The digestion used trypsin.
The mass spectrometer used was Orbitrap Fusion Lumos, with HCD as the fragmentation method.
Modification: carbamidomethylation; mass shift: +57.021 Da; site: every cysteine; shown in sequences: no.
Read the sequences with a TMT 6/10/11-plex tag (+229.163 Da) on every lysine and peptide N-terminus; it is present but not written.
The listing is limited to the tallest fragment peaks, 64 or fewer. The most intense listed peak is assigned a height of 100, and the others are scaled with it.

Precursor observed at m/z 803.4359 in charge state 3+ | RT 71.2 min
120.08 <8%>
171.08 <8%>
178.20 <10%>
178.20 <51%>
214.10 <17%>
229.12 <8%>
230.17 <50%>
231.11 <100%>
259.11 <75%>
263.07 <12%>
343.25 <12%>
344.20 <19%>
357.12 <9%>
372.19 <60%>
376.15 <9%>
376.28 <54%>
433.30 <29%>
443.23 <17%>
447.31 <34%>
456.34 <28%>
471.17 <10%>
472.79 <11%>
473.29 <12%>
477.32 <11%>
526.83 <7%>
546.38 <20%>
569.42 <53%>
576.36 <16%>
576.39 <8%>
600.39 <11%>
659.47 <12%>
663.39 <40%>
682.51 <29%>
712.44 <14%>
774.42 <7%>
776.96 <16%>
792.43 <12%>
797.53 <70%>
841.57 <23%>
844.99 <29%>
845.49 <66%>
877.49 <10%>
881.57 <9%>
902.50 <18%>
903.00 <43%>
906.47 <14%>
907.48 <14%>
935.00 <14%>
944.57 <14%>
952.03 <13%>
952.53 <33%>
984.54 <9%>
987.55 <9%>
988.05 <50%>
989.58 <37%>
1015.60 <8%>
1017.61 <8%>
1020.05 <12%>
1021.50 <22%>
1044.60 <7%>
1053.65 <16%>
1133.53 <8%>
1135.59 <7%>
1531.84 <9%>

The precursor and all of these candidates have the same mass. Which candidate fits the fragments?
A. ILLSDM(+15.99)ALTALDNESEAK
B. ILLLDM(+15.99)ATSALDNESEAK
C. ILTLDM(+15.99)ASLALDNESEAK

Chosen: B (ILLLDM(+15.99)ATSALDNESEAK).

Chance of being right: 0.99
Peak identities: 376.28 y1, 447.31 y2, 576.36 y3, 663.39 y4, 792.43 y5, 906.47 y6, 1021.50 y7, 343.25 b1, 456.34 b2, 569.42 b3, 682.51 b4, 797.53 b5, 944.57 b6, 1015.60 b7, 774.42 y5-H2O, 376.15 int(LDM(+15.99)), 230.17 intact tag, 907.48 y6 M+1